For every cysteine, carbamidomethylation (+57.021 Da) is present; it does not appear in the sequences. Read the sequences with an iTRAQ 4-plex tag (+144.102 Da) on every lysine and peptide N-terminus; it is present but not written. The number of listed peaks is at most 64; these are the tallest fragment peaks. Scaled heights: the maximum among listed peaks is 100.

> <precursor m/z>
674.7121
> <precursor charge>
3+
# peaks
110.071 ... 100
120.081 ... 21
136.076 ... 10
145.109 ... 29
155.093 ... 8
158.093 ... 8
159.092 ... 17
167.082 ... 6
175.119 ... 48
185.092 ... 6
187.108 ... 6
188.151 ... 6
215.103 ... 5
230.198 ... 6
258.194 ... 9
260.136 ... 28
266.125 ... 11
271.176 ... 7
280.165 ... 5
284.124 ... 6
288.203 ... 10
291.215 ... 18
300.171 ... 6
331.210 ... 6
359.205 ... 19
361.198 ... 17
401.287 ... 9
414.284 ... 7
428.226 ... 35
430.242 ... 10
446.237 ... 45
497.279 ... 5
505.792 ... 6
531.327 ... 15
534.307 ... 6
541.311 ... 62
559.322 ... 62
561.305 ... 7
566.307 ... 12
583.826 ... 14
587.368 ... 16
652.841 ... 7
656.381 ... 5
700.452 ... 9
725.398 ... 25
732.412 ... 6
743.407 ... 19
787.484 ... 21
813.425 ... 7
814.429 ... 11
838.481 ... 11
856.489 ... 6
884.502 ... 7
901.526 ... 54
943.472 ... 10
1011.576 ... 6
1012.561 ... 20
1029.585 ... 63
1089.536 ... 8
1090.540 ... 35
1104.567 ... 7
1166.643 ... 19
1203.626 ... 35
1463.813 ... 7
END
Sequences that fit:
1. DVSLPSLHQNSLWLLR | 99%
Modified residues: only the fixed ones
Theoretical neutral mass: 2021.1180 Da
Bond coverage: 14 of 15
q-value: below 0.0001
Neutral mass: 2021.114 Da
Order taken from the database: P5-S6
Fragment assignments:
110.071  immonium H
145.109  tag ion
158.093  y1-NH3+
159.092  immonium W
167.082  int(PS-H2O)
175.119  y1+
185.092  int(PS)
187.108  int(VS)
260.136  b1+
266.125  int(HQ)
271.176  y2-NH3+
288.203  y2+
300.171  int(LW)
331.210  a2+
359.205  b2+
401.287  y3+
428.226  b3-H2O+
446.237  b3+
497.279  b8++
531.327  a4+
541.311  b4-H2O+
559.322  b4+
561.305  b9++
583.826  y9++
587.368  y4+
652.841  b11-H2O++
700.452  y5+
725.398  b6-H2O+
732.412  y12++
743.407  b6+
787.484  y6+
838.481  b7-H2O+
856.489  b7+
884.502  y7-NH3+
901.526  y7+
1011.576  y8-H2O+
1012.561  y8-NH3+
1029.585  y8+
1166.643  y9+
1463.813  y12+

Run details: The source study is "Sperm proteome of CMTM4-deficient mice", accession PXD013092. The sample was taken from Mus musculus. Protease used: trypsin. Instrument of acquisition: Q Exactive.